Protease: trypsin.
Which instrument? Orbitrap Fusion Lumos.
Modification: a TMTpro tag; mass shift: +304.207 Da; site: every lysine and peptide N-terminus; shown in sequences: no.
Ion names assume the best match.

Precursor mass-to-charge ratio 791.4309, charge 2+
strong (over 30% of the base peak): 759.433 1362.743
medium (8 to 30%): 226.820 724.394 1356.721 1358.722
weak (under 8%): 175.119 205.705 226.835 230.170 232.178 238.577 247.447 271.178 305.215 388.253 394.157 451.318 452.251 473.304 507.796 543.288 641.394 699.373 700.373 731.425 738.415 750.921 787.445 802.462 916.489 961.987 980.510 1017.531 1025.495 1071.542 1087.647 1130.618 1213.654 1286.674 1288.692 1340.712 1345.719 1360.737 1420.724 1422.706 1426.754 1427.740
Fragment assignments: [(175.119, "y1"), (271.178, "y2-NH3"), (305.215, "tag ion"), (452.251, "b1"), (699.373, "y6-NH3"), (731.425, "b4-CH4SO"), (759.433, "p-CH4SO++"), (787.445, "y7"), (802.462, "b5-CH4SO"), (916.489, "y8"), (980.510, "b6"), (1017.531, "y9"), (1130.618, "y10")]
Candidate peptides:
- M[Oxidation]LTEANLNSLR | very likely
Mods: oxidation on M1; Matched intensity: 46%; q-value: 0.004; Residues the ladder does not order: A5-N6, L7-L10